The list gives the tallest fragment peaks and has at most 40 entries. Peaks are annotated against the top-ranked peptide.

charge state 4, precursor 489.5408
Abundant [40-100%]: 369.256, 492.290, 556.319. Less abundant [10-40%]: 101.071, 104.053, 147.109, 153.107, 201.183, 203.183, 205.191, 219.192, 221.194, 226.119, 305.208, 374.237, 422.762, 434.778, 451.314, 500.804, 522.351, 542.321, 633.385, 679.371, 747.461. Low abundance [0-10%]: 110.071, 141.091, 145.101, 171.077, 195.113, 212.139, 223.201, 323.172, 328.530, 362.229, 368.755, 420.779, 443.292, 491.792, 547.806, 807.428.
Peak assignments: 101.071 [Q immonium], 104.053 [M immonium], 195.113 [int(PP)], 226.119 [int(QP)], 305.208 [intact tag], 369.256 [b1^2+], 374.237 [y4^2+], 422.762 [y5^2+], 434.778 [b2^2+], 451.314 [y1], 492.290 [b3^2+], 522.351 [y2], 547.806 [b4-NH3^2+], 556.319 [b4^2+], 633.385 [y3-NH3], 747.461 [y4]
Candidates, best first: {"[iTRAQ8plex]-K[iTRAQ8plex]MDQPPQAK[iTRAQ8plex]": "99%"}
Mods: an iTRAQ 8-plex tag on the N-terminus, an iTRAQ 8-plex tag on K1 and an iTRAQ 8-plex tag on K9
Neutral mass: 1954.134 Da
Residues the ladder does not order: P6-Q7

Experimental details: The sample originates from Capra hircus. Experimental condition: strain: Anhui white goat; material: ovary; itraq mix: prepubertal and pubertal ovaries. Digested with trypsin. MS instrument: Q Exactive HF.